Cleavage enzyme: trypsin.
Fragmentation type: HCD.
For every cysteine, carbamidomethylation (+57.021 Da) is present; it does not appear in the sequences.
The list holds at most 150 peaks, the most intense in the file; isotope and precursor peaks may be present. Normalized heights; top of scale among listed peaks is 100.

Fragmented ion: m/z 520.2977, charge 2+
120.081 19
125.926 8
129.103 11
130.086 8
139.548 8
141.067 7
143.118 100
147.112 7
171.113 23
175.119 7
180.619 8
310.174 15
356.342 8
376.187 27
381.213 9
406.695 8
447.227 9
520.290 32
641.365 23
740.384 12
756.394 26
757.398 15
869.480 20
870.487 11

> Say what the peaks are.
y1 +K = 147.11 | y2 +Y = 310.17 | y3 +A = 381.21 | y5 +FL = 641.37 | y6 +D = 756.39 | y7 +L = 869.48 | b2 +GL = 171.11 | y1-H2O = 129.10 | y1-NH3 = 130.09 | a2 = 143.12 | internal LDF = 376.19 | imm(F) = 120.08 | y6 iso1 = 757.40 | y7 iso1 = 870.49

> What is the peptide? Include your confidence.
  GLLDFLAYK: firm, 99%